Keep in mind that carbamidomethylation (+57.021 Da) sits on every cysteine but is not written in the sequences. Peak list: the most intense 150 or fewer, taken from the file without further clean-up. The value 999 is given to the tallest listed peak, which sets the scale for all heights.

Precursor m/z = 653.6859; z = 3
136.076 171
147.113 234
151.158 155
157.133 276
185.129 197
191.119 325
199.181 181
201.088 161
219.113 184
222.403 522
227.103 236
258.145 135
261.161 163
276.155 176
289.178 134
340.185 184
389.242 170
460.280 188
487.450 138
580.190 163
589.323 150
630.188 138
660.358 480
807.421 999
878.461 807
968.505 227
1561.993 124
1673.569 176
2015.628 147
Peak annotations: {"147.113": "y1", "276.155": "y2", "389.242": "y3", "460.280": "y4", "589.323": "y5", "660.358": "y6", "807.421": "y7", "878.461": "y8", "968.505": "b9", "258.145": "y2-H2O", "157.133": "int IA-CO", "185.129": "int IA", "191.119": "int AF-CO", "201.088": "int AE", "219.113": "int AF", "227.103": "int PE", "340.185": "int PEL"}
Call: GKLDNTPELIAFAEALEK
Match confidence: secure, 99%
Runners-up: none in contention
PTMs: none; Molecular formula: C88H143N21O29; Calculated mass: 1958.0361 Da; Intensity explained: 70%; Protein: Isocitrate dehydrogenase [NADP] (SMACR_06282, A0A8S8ZWI8); Measured neutral mass: 1958.036 Da

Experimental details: organism=Sordaria macrospora. Mycelium grown 3 days in BMM, biotin pulse; lysis, Strep-Tactin affinity capture of biotinylated proteins, SDS-PAGE, in-gel trypsin digestion, C18 StageTips; nanoLC C18 on Q Exactive HF, data-dependent top10 HCD; MaxQuant LFQ. Sample conditions: material: mycelium, biotin affinity-enriched proteins; medium: Biomalt maize medium. The protease used was trypsin. Instrument used: Q Exactive HF. The peak lists were processed by MaxQuant, which moves fragments of known charge to their 1+ m/z.